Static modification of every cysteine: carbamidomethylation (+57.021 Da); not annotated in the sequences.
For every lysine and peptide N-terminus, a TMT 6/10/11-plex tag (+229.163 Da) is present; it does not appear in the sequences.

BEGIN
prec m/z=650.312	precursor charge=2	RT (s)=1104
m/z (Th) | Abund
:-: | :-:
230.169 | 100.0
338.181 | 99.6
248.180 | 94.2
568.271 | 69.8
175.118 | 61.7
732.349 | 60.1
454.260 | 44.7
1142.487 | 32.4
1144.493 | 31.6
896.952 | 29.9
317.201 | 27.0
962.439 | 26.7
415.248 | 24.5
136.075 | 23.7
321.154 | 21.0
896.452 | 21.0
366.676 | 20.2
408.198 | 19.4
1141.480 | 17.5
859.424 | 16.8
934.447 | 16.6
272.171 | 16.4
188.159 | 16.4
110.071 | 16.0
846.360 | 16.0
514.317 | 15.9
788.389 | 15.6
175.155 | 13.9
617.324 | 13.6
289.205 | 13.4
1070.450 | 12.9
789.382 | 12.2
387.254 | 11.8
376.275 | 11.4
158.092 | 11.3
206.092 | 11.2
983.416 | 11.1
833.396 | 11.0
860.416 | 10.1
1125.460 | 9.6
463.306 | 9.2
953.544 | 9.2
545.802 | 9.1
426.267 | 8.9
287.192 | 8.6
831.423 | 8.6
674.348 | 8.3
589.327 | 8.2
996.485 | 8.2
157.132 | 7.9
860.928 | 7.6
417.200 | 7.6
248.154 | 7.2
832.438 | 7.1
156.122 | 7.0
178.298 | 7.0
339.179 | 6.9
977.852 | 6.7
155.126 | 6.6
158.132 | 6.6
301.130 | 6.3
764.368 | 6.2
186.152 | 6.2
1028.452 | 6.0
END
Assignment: SHYDTEYR (high, 99%)
Calculated mass: 1298.6094 Da | Share of listed intensity explained: 55% | Backbone bonds with an ion: 7 of 7 | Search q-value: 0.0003 | Protein: Lysophosphatidic acid phosphatase type 6 (Acp6, Q8BP40) | Position in protein: 97-104 | Organism: Mus musculus | Measured neutral mass: 1298.609 Da | Specificity: one end was not made by the enzyme | Residues the ladder does not order: none
Fragment assignments:
110.071 immonium H
136.075 immonium Y
158.092 y1-NH3
175.118 y1
230.169 whole tag
289.205 a1
301.130 HY internal
317.201 b1
321.154 y2-NH3
338.181 y2
366.676 b4++
408.198 b5-H2O++
417.200 b5++
426.267 a2
454.260 b2
568.271 y4
589.327 a3
617.324 b3
732.349 b4
833.396 b5
846.360 y6
934.447 a6
962.439 b6
983.416 y7

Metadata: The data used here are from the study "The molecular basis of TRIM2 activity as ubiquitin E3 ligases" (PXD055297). Species listed for the study: Homo sapiens and Mus musculus. Experimental condition: method: TMT isobaric labelling, high pH reversed-phase fractionation, nanoLC-MS/MS DDA; fraction: fraction 3. Enzymatic digestion was performed using trypsin. Which fragmentation method? HCD.